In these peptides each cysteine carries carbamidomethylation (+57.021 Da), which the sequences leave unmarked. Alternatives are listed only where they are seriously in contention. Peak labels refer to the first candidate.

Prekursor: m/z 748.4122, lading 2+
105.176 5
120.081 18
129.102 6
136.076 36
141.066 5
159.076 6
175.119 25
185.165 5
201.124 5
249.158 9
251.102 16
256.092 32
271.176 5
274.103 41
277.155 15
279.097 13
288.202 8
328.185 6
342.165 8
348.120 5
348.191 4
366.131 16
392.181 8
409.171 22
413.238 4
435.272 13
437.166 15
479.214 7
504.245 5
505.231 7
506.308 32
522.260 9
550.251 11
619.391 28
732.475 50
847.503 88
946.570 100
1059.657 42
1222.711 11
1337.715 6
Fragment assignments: y1 +R = 175.12, y2 +L = 288.20, y3 +F = 435.27, y4 +A = 506.31, y5 +I = 619.39, y6 +L = 732.48, y7 +D = 847.50, y8 +V = 946.57, y9 +L = 1059.66, y10 +Y = 1222.71, b2 +AS = 159.08, b3 +D = 274.10, b4 +Y = 437.17, b5 +L = 550.25, y2-NH3 = 271.18, b2-H2O = 141.07, b3-H2O = 256.09, a4 = 409.17, YL-CO internal = 249.16, DY-CO internal = 251.10, YL internal = 277.16, DY internal = 279.10, LVD internal = 328.19, SDY-H2O internal = 348.12, SDY internal = 366.13, DYL internal = 392.18, DLIA internal = 413.24, SDYL internal = 479.21, immonium F = 120.08, immonium Y = 136.08
Top candidate: ASDYLVDLIAFLR
Confidence: 99%
Molecular formula: C70H110N16O20
Calculated mass: 1494.8082 Da
Precursor mass error: +1.1 ppm
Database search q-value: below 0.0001
Precursor neutral mass: 1494.810 Da

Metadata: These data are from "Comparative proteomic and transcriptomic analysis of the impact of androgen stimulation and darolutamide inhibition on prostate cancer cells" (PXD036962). The analysed material came from Homo sapiens. Experimental condition: strain: VCaP; material: prostate cancer cell line. The peptides come from proteins digested with trypsin. Recorded with HCD fragmentation (instrument: Q Exactive Plus).